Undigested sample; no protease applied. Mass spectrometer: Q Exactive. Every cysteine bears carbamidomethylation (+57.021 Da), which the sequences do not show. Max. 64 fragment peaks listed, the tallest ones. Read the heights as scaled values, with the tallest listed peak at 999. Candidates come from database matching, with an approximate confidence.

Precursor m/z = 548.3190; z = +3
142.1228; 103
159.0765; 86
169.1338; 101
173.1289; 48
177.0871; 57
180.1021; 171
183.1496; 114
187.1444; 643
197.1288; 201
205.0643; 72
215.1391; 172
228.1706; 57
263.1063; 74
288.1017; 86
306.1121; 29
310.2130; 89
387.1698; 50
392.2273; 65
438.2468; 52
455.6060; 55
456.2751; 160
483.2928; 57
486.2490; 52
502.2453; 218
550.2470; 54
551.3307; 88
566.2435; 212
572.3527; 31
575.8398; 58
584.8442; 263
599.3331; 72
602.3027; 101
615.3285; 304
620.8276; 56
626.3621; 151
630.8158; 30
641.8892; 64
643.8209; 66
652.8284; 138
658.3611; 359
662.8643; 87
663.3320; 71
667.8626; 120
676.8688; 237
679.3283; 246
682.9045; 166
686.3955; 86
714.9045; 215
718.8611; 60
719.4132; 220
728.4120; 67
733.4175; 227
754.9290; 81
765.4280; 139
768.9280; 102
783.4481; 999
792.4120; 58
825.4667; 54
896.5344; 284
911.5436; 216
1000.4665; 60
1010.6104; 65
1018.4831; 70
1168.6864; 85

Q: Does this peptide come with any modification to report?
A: Yes. To report: oxidation on M4.

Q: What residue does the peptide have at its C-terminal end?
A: V, that is, valine.

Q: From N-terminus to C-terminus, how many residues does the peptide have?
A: It has 15 residues.

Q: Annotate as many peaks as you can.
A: int. GT = 159.0765, a2 = 187.1444, b2-18 = 197.1288, int. M[+15.9949]G = 205.0643, b2 = 215.1391, int. VK = 228.1706, int. M[+15.9949]GT-18 = 288.1017, int. M[+15.9949]GT = 306.1121, b3-18 = 310.2130, y7(2+) = 392.2273, y8(2+) = 456.2751, y5 = 572.3527, y11-18(2+) = 575.8398, y11(2+) = 584.8442, y12-64(2+) = 626.3621, y12(2+) = 658.3611, y13-64(2+) = 682.9045, y6 = 686.3955, y13(2+) = 714.9045, y14(2+) = 765.4280, y7 = 783.4481, y8 = 911.5436, y9 = 1010.6104, y11 = 1168.6864

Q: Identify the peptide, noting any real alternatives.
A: ITIM[+15.9949]GTVKPNANRIV
Conf.: 0.90

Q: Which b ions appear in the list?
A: b2.